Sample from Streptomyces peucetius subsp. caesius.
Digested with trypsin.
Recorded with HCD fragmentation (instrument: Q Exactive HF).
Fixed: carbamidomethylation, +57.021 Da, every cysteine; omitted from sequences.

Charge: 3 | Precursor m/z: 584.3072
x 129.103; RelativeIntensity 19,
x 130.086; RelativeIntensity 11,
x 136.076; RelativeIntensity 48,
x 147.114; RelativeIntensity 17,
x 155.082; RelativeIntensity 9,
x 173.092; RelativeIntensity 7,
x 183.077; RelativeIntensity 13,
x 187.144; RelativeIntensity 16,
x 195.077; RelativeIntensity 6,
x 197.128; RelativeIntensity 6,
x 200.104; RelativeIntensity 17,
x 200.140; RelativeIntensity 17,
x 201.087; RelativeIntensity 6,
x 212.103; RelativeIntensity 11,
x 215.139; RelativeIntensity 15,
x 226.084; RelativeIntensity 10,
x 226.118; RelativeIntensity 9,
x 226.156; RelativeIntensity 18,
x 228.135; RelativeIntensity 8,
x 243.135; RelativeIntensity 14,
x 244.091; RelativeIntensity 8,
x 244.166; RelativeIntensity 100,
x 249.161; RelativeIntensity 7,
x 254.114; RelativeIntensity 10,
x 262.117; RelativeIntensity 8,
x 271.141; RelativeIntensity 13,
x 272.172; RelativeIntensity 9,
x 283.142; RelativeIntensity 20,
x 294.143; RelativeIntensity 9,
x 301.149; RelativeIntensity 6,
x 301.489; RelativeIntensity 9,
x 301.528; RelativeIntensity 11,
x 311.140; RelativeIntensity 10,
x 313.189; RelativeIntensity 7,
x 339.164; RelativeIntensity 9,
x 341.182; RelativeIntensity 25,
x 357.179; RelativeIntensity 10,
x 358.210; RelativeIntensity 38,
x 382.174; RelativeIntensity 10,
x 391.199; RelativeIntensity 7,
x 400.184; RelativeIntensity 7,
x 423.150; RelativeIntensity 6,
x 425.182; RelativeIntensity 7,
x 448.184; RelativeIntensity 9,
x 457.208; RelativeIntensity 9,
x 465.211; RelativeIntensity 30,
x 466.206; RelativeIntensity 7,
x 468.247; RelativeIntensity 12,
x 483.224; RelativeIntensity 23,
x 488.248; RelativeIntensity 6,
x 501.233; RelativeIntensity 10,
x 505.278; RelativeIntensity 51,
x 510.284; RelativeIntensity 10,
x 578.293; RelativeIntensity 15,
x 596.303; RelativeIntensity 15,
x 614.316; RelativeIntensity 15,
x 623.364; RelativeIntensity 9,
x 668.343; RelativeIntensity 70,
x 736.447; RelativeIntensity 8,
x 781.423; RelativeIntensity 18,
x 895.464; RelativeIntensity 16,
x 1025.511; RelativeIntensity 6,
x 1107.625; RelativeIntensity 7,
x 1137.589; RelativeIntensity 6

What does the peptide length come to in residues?
It contains 15 residues.

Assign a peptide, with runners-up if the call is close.
EAAQTLLENLYFNPK
Certainty: 0.99

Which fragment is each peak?
- 129.103: y1-18
- 130.086: y1-17
- 136.076: immonium Y
- 147.114: y1
- 173.092: a2
- 183.077: b2-18
- 187.144: TL-28 internal
- 197.128: TL-18 internal
- 200.104: AQ internal
- 200.140: NL-28 internal
- 201.087: b2
- 212.103: NP internal
- 215.139: TL internal
- 226.084: EN-18 internal
- 226.156: y2-18
- 228.135: NL internal
- 243.135: LE internal
- 244.091: EN internal
- 244.166: y2
- 254.114: b3-18
- 262.117: FN internal
- 271.141: AAQ internal
- 283.142: YF-28 internal
- 301.149: AQT internal
- 311.140: YF internal
- 341.182: y3-17
- 357.179: LEN internal
- 358.210: y3
- 382.174: b4-18
- 391.199: NLY internal
- 400.184: b4
- 425.182: YFN internal
- 483.224: b5-18
- 488.248: y4-17
- 501.233: b5
- 505.278: y4
- 596.303: b6-18
- 614.316: b6
- 668.343: y5
- 781.423: y6
- 895.464: y7
- 1137.589: y9

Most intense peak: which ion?
m/z 244.166 represents y2, namely the last 2 residues (PK), charge 1+.

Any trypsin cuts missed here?
There are none.